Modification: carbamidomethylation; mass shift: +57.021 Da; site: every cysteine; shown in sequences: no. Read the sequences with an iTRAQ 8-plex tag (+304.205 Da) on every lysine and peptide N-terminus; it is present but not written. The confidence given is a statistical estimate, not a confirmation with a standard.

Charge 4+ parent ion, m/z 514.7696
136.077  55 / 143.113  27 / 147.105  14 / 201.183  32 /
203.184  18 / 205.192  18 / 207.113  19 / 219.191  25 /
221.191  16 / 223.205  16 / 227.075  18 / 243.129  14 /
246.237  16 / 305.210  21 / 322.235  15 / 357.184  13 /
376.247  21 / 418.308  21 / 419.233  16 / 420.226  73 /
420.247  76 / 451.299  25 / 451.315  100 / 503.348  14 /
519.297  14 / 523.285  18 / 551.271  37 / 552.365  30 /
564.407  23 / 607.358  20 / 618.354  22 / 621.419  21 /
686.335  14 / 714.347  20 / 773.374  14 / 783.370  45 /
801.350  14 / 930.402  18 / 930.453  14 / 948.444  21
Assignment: DMYSFLQDMGLK (0.99)
Molecular formula: C78[13C]14H146N20[15N]2O26S2
Monoisotopic mass: 2055.0630 Da
Precursor error: -6.7 ppm
Matched intensity: 42%
Cleavages seen: 7 of 11
Neutral mass: 2055.049 Da
Peak assignments:
451.315	y1
420.247	b1
136.077	imm Y
783.370	b4-H2O
551.271	b2
564.407	y2
621.419	y3
948.444	b5
714.347	b3
523.285	a2
686.335	a3

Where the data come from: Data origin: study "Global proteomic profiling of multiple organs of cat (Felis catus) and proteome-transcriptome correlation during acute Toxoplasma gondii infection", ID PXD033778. This one is from Felis catus. Cats were orally infected with Toxoplasma gondii PRU cysts or given PBS, and six organs were harvested on day 7 post-infection. iTRAQ 8-plex proteomics compared infected and control cats in each organ. Proteins were digested with trypsin. The peptides were measured on TripleTOF 5600.